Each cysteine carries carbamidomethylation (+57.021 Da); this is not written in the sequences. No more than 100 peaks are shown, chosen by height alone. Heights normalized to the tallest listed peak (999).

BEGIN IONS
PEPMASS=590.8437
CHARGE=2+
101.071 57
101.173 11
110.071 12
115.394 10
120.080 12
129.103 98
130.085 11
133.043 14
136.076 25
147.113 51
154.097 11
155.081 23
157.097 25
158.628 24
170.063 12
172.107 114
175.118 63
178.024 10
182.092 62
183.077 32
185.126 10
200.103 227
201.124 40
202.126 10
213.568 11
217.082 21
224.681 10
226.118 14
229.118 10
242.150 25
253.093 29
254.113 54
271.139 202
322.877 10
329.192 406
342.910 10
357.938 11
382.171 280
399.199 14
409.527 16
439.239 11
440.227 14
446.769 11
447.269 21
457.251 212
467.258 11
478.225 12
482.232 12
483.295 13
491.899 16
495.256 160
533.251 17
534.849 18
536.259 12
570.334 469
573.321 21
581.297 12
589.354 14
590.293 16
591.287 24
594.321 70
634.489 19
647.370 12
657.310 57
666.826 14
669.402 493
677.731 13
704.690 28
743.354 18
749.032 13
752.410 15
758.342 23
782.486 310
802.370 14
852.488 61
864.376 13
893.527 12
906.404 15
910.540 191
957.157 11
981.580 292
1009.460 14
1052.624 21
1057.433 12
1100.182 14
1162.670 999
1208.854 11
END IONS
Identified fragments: 175.118 is y1 | 329.192 is y3 | 457.251 is y4 | 570.334 is y5 | 669.402 is y6 | 782.486 is y7 | 910.540 is y8 | 981.580 is y9 | 1052.624 is y10 | 200.103 is b2 | 271.139 is b3 | 399.199 is b4 | 852.488 is b8 | 439.239 is y4-18 | 440.227 is y4-17 | 182.092 is b2-18 | 183.077 is b2-17 | 254.113 is b3-17 | 382.171 is b4-17 | 495.256 is b5-17 | 594.321 is b6-17 | 101.071 is a1 | 172.107 is a2 | 155.081 is internal PG | 226.118 is internal QP | 242.150 is internal QL
Sequence: QAAQLVLQPGR - 99%
Elemental formula: C51H89N17O15
Bond coverage: 9 of 10
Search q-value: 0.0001
Residues the ladder does not order: P9-G10

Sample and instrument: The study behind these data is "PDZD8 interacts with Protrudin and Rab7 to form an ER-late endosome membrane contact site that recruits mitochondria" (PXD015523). Sample origin: Homo sapiens. Sample conditions: strain: HCT116; material: cells; treatment: DSP crosslinking; extract: immunoprecipitation, on-bead tryptic digest. Cleavage enzyme: trypsin. Instrument for these spectra: Q Exactive Plus. Fragment m/z values are singly charged equivalents where a charge could be assigned, and as recorded otherwise.